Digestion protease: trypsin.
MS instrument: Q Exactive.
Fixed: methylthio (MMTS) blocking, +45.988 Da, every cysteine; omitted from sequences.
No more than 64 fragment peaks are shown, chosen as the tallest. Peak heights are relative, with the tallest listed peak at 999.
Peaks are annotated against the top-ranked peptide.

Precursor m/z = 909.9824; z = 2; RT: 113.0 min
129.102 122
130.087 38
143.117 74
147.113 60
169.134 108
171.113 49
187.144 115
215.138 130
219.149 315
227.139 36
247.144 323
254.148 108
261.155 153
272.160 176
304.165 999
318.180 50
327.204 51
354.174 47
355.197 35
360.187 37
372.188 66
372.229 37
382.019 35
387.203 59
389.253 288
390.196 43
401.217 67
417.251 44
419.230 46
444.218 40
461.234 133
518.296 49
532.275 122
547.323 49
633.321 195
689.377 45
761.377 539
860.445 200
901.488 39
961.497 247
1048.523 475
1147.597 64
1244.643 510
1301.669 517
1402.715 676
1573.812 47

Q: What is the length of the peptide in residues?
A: It has 19 residues.

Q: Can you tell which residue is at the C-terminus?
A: Lysine (K).

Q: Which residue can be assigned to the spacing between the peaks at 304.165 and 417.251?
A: Observed 113.086, residue mass 113.084, matched to leucine or isoleucine (L/I).

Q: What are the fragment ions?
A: 129.102 y1-18, 130.087 y1-17, 143.117 internal-GI-28, 147.113 y1, 171.113 internal-GI, 187.144 internal-IT-28, 215.138 internal-IT, 219.149 a2, 247.144 b2, 254.148 internal-GPV, 261.155 y2, 272.160 internal-GIT, 304.165 b3, 318.180 internal-FGI, 355.197 internal-TGPV, 372.188 y3-18, 389.253 a4, 390.196 y3, 417.251 b4, 419.230 internal-FGIT, 461.234 y4, 518.296 b5, 532.275 y5, 633.321 y6, 761.377 y8, 860.445 y9, 961.497 y10, 1048.523 y11, 1147.597 y12, 1244.643 y13, 1301.669 y14, 1402.715 y15

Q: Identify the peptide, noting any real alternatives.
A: VFGITGPVSTVGATAAENK, 99%

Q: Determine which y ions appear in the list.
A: y1, y2, y3, y4, y5, y6, y8, y9, y10, y11, y12, y13, y14 and y15.

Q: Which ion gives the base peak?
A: mz=304.165; ion=b3; description=the first 3 residues (VFG), charge 1+

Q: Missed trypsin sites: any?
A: The peptide contains none.

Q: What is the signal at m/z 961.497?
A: mz=961.497; ion=y10; description=the last 10 residues (TVGATAAENK), charge 1+